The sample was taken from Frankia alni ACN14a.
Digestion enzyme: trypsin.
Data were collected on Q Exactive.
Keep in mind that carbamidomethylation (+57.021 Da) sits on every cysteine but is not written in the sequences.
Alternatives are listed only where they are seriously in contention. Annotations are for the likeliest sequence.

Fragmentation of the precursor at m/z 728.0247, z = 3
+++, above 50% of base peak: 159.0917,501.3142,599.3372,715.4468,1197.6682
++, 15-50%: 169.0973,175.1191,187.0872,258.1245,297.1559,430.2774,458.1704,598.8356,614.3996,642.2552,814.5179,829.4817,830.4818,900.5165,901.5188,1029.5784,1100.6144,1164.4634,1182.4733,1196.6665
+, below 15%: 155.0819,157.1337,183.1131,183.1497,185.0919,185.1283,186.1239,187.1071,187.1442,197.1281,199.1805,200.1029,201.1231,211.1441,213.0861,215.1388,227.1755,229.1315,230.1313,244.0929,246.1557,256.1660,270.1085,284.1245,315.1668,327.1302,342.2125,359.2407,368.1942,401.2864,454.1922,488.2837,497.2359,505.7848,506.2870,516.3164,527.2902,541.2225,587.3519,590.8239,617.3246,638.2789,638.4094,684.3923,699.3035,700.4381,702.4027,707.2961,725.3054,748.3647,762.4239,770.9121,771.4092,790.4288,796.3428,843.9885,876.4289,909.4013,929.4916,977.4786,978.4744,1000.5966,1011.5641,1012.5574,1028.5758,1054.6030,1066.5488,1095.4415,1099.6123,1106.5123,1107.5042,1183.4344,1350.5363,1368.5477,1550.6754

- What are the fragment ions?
  y1 = 175.12, y2 = 246.16, y3 = 359.24, y4 = 430.28, y5 = 501.31, y6 = 614.40, y7 = 715.45, y8 = 814.52, y9 = 1000.60, y15++ = 770.91, b5 = 458.17, b7 = 642.26, b12 = 1095.44, b13 = 1182.47, b14 = 1368.55, y2-NH3 = 229.13, y3-NH3 = 342.21, b13-H2O = 1164.46, b14-H2O = 1350.54, a3 = 258.12, LAA internal = 256.17, PGD internal = 270.11, GPGD internal = 327.13, PGDPS internal = 454.19, PGPSDS internal = 541.22, Imm-W = 159.09, y15++ M+1 = 771.41

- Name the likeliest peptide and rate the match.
  MGPGDPSPGPSDSWVTLAALAR
Confidence: very high
Other candidates: -

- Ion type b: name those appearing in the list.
  b5, b7, b12, b13 and b14.

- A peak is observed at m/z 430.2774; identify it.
  Assignment for m/z 430.2774: y4, i.e. the last 4 residues (ALAR), charge 1+.